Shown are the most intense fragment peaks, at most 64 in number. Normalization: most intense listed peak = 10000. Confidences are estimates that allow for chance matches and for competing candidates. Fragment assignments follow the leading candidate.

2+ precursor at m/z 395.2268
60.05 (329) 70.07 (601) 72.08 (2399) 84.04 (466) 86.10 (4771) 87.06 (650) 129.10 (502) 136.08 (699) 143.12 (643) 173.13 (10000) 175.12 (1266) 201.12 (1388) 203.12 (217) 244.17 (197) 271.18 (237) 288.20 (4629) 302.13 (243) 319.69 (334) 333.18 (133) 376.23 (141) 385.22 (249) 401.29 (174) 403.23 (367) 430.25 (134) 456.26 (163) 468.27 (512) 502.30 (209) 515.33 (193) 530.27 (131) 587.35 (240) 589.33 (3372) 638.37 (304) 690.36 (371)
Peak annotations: 175.12 = y1, 288.20 = y2, 403.23 = y3, 502.30 = y4, 589.33 = y5, 201.12 = b2, 271.18 = y2-NH3, 385.22 = y3-H2O, 60.05 = a1, 173.13 = a2, 302.13 = int(SVD), 72.08 = immonium V, 86.10 = immonium L/I
Likeliest peptide: SISVDIR (confidence 0.99)
Modified residues: none | Formula: C33H60N10O12 | Monoisotopic mass: 788.4392 Da | Mass error: -0.2 ppm | Bonds covered: 5 of 6 | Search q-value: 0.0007 | Organism: Mus musculus | Order not shown by the fragments: S1-I2

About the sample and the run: Sample source (organism): Mus musculus. Recorded for this sample: material: nuclear extract; extract: GFP-trap immunoprecipitate. Protein cleavage by trypsin. Spectra were acquired by HCD fragmentation; the instrument was Q Exactive HF-X.